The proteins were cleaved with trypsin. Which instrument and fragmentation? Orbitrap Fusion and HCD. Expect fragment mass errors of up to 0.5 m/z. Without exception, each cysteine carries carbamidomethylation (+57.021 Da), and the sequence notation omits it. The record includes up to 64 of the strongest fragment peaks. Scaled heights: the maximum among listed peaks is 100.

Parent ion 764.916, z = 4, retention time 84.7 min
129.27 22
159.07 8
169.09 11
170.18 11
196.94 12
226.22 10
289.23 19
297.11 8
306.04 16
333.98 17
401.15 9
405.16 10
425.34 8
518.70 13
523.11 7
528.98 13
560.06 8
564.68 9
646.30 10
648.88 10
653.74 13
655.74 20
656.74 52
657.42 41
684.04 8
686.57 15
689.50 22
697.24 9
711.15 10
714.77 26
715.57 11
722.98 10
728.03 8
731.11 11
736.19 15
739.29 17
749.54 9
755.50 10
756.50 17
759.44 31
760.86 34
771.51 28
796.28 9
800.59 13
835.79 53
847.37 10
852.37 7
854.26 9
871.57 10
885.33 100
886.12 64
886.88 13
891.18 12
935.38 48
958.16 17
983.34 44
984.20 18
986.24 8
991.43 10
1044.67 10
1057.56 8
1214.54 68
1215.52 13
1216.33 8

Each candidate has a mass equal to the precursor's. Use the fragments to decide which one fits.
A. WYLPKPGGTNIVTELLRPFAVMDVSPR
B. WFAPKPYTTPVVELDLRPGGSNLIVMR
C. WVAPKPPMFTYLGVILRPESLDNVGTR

B. Matched b and y ions: 7 for A, 17 for B and 3 for C.

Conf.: 99%
Explained peaks: imm W = 159.07; y2-NH3 = 289.23; y2 or a2 = 306.04; b2 = 333.98; y3 or b3 = 405.16; y12++ = 656.74; y19+++ = 689.50; y13++ = 714.77; y15++ = 835.79; b23+++ = 847.37; y8-H2O = 871.57; y16++ = 885.33; y18++ = 983.34; b8 = 991.43; y22++ = 1214.54